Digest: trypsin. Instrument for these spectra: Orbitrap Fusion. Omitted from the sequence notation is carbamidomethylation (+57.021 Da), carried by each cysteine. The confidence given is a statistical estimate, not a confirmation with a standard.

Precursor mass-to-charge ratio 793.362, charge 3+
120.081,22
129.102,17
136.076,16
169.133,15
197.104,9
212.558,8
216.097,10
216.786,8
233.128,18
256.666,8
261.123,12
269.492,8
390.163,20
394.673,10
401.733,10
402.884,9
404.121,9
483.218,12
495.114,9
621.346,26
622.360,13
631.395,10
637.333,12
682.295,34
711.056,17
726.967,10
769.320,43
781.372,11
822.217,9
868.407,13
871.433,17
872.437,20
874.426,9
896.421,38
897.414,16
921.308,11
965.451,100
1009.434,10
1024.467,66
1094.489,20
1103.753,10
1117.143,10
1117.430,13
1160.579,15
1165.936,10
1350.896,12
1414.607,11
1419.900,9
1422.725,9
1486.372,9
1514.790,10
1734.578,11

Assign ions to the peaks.
682.295 is y5+, 769.320 is y6+ +S, 868.407 is y7+ +V, 965.451 is y8+ +P, 1094.489 is y9+ +E, 1009.434 is y16++, 621.346 is b5+, 781.372 is b6+ +C, 896.421 is b7+ +D, 1024.467 is b8+ +Q, 897.414 is b15++, 197.104 is b2-NH3+, 233.128 is int PY-CO, 261.123 is int PY, 390.163 is int PYE, 404.121 is int CDQ, 120.081 is Imm-F, 136.076 is Imm-Y

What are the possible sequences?
RGFFICDQPYEPVSPYSCR (99%)